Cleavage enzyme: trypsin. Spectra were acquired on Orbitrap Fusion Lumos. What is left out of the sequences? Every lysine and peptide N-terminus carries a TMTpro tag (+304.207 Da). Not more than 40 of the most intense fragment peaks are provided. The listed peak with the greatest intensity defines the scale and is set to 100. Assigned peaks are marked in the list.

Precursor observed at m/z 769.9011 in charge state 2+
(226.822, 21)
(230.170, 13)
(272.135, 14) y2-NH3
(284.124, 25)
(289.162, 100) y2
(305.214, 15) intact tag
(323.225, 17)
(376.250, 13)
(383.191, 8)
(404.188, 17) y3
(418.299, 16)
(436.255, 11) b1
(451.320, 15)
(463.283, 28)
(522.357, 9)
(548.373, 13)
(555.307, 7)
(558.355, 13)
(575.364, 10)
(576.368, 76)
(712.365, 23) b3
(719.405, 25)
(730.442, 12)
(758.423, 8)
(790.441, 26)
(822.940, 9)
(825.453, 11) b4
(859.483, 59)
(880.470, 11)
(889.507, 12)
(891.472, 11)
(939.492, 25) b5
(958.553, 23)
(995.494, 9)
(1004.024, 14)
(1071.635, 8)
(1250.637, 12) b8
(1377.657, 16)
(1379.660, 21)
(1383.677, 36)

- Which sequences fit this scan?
  - MFEINPVN(+0.98)NR - 0.99

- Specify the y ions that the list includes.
  y2 and y3.

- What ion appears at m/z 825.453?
  That's b4 at m/z 825.453, in other words the first 4 residues (MFEI), charge 1+.

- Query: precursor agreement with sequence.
  By calculation the m/z is 769.9015, which means an error of -0.5 ppm.